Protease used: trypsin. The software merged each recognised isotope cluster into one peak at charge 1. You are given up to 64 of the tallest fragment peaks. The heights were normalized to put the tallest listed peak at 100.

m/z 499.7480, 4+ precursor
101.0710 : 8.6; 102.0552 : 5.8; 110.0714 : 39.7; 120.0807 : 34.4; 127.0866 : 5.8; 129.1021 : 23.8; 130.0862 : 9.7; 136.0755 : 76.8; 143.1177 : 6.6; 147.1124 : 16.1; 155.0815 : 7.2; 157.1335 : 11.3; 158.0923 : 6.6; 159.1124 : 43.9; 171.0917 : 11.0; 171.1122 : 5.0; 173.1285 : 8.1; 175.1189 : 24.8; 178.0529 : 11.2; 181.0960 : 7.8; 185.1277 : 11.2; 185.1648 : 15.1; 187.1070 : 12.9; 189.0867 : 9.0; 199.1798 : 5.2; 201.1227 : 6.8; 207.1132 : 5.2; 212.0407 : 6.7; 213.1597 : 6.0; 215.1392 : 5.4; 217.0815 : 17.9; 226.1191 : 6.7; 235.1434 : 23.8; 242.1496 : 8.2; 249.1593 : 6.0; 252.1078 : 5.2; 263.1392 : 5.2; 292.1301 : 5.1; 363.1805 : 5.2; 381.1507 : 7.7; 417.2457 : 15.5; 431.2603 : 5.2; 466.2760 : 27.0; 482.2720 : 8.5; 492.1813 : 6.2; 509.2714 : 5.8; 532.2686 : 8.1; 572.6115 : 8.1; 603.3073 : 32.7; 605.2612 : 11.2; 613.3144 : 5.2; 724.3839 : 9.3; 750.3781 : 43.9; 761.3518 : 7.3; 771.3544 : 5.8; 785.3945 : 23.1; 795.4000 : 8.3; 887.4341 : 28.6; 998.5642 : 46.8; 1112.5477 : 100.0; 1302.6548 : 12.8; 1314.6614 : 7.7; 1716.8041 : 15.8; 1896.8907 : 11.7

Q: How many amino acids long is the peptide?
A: Its length is 17 residues.

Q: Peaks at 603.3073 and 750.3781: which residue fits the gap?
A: The step is 147.0708; phenylalanine (F) has residue mass 147.0684 and matches it.

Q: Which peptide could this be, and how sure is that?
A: VYQENHIPGAHFADLER
Conf.: confident

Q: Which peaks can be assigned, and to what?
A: Imm-Q 101.0710; Imm-E 102.0552; Imm-H 110.0714; Imm-F 120.0807; int(PG-CO) 127.0866; Imm-Y 136.0755; int(PG) 155.0815; y1-NH3 158.0923; y1 175.1189; int(PGA) 226.1191; a2 235.1434; int(NH) 252.1078; b2 263.1392; int(YQ) 292.1301; int(PGAH) 363.1805; int(ENH) 381.1507; y3 417.2457; y4 532.2686; y5 603.3073; y11²⁺ 613.3144; y6 750.3781; b6 771.3544; y7 887.4341; y10 1112.5477; y15-NH3 1716.8041; y16 1896.8907

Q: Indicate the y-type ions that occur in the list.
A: y1, y3, y4, y5, y6, y7, y10, y11 and y16.

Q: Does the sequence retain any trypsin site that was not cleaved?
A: None present.

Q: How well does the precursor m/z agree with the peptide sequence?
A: The calculated value is m/z 499.7472, and the resulting error is +1.5 ppm.